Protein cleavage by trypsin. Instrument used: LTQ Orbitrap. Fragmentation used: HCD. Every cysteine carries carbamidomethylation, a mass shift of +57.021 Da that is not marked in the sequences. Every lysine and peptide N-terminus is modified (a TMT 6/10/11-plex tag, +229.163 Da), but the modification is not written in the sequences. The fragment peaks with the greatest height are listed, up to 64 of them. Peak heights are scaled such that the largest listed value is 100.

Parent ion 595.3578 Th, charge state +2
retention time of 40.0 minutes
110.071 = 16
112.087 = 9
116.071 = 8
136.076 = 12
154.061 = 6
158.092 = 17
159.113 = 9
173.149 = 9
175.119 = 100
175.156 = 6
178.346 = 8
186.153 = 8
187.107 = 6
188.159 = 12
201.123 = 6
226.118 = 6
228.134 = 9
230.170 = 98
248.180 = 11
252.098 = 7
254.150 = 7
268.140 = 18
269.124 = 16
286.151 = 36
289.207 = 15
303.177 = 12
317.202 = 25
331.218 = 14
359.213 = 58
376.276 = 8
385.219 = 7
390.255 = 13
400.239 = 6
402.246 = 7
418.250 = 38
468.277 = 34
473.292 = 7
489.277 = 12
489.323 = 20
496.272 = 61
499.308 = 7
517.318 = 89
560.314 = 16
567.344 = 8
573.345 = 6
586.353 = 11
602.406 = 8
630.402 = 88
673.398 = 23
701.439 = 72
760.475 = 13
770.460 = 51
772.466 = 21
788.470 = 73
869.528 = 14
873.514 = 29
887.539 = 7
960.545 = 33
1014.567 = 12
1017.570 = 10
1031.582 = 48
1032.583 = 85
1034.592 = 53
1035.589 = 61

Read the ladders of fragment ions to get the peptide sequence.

Charge 2+ and m/z 595.3578 put the neutral mass of the precursor at 1188.701 Da.

The y series goes from the C-terminus, and its starting value is water plus a proton (19.018):
y1 175.119: +156.101 = R
y2 303.177: +128.058 = Q
y3 402.246: +99.069 = V
y4 489.277: +87.031 = S
y5 560.314: +71.037 = A
y6 673.398: +113.084 = L/I
y7 772.466: +99.068 = V
y8 873.514: +101.048 = T
Beyond the last y ion, up to the whole peptide (MH+): 316.19 = S with the terminal +229.16

We read the b series from the N-terminus, starting from a proton (1.007):
b1 317.202: +316.195 = S with the terminal +229.16
b2 418.250: +101.048 = T
b3 517.318: +99.068 = V
b4 630.402: +113.084 = L/I
b5 701.439: +71.037 = A
b6 788.470: +87.031 = S
b7 887.539: +99.069 = V
Last b ion to MH+ minus water: 284.16 = perhaps Q + R (order unknown)

Peptide: STVLASVQR | calculated mass: 1188.703 Da. Caveat: nothing in these steps tells L from I.

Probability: 99%
Matched peaks:
* 175.119 = y1
* 303.177 = y2
* 402.246 = y3
* 489.277 = y4
* 560.314 = y5
* 673.398 = y6
* 772.466 = y7
* 873.514 = y8
* 317.202 = b1
* 418.250 = b2
* 517.318 = b3
* 630.402 = b4
* 701.439 = b5
* 788.470 = b6
* 887.539 = b7
* 158.092 = y1-NH3
* 286.151 = y2-NH3
* 385.219 = y3-NH3
* 400.239 = b2-H2O
* 499.308 = b3-H2O
* 770.460 = b6-H2O
* 869.528 = b7-H2O
* 289.207 = a1
* 390.255 = a2
* 489.323 = a3
* 602.406 = a4
* 760.475 = a6
* 586.353 = precursor-H2O(2+)
* 159.113 = int(SV-CO)
* 187.107 = int(SV)
* 201.123 = int(TV)
* 228.134 = int(VQ)
* 112.087 = imm. R-NH3
* 230.170 = tag ion